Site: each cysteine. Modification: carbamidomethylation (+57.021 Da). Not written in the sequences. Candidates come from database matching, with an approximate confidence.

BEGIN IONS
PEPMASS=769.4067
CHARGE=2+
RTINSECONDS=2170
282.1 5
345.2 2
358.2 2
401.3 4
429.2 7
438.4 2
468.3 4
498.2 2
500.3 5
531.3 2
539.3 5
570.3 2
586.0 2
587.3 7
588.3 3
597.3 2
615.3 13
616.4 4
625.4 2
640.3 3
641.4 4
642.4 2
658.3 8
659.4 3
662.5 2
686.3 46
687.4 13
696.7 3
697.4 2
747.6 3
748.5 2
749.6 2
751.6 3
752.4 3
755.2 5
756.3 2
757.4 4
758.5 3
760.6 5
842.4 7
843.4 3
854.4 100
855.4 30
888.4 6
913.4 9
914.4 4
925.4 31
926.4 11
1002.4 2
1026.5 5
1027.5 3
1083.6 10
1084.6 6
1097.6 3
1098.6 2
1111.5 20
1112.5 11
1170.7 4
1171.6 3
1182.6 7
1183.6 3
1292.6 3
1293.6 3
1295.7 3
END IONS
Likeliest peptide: VDLLALASDAAHDAR, probability 0.90
Chemical formula: C65H108N20O23
Calculated monoisotopic mass: 1536.7896 Da
Mass error: +6.0 ppm
Explained intensity: 12%
Bond coverage: 9 of 14
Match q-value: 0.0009
Organism: Mycobacterium tuberculosis
Neutral mass: 1536.799 Da
Order taken from the database: V1-D2, H12-D13, A14-R15
Fragment assignments:
- 498.2: y_4
- 625.4: b_6
- 640.3: y_6
- 662.5: y_13^2+
- 755.2: y_7
- 756.3: y_7 isotope
- 842.4: y_8
- 843.4: y_8 isotope
- 913.4: y_9
- 914.4: y_9 isotope
- 1026.5: y_10
- 1027.5: y_10 isotope
- 1097.6: y_11
- 1098.6: y_11 isotope
- 1292.6: b_13
- 1293.6: b_13 isotope

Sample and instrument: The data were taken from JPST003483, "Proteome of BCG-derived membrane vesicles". Material from Mycobacterium tuberculosis variant bovis BCG was analysed. Digestion was done with trypsin. These spectra were measured on LTQ Orbitrap Velos Pro. Fragment tolerance: 0.5 m/z.